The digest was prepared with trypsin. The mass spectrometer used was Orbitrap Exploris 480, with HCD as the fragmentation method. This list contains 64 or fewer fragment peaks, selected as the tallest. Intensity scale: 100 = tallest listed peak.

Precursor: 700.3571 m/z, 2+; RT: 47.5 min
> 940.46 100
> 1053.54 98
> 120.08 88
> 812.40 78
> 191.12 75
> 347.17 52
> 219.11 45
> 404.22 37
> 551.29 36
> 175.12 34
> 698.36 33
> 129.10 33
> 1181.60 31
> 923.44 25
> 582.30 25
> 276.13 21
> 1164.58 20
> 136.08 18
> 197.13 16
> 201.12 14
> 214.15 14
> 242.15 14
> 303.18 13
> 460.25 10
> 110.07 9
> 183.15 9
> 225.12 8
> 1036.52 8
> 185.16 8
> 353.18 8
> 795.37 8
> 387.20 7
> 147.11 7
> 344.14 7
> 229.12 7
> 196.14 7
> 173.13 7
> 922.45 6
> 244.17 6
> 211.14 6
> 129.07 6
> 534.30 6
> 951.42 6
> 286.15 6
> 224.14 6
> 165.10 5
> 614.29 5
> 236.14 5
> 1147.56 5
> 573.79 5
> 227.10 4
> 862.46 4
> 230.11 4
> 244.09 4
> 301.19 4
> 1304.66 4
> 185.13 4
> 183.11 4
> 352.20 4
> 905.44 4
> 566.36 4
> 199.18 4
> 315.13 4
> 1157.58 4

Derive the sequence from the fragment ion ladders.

In neutral form, the 2+ precursor at m/z 700.3571 has a mass of 1398.700 Da.

y series, reading in from the C-terminus, initial value water plus a proton (19.018):
y1 175.12: +156.10 = R
y2 303.18: +128.06 = Q
y3 404.22: +101.04 = T
y4 551.29: +147.07 = F
y5 698.36: +147.07 = F
y6 812.40: +114.04 = N
y7 940.46: +128.06 = Q
y8 1053.54: +113.08 = L/I
y9 1181.60: +128.06 = Q
Remaining mass between the last y ion and MH+: 218.11 = maybe A + F; order not shown

Reading the b ions from the N-terminus, with a proton (1.007) as the start:
b2 219.11: +218.10 = maybe A + F; order not shown
b3 347.17: +128.06 = Q
b4 460.25: +113.08 = L/I

Together the steps give <218.10>QLQNFFTQR, with each open stretch written as its mass. L stands for leucine or isoleucine, which have the same mass.

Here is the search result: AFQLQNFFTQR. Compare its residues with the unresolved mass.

218.10: AF, 218.106 by calculation
Whole peptide: calculated 1398.704 Da, measured 1398.700.

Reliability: firm, 99%
Interpreted peaks: Imm-F (120.08), y1 (175.12), a2 (191.12), int(QL-CO) (214.15), b2 (219.11), int(TQ) (230.11), int(QL) (242.15), int(FQ) (276.13), y2-NH3 (286.15), y2 (303.18), b3 (347.17), y3-NH3 (387.20), y3 (404.22), b4 (460.25), y4 (551.29), y9-H2O²⁺ (582.30), y5 (698.36), y6-NH3 (795.37), y6 (812.40), y7-H2O (922.45), y7-NH3 (923.44), y7 (940.46), y8-NH3 (1036.52), y8 (1053.54), y9-NH3 (1164.58), y9 (1181.60)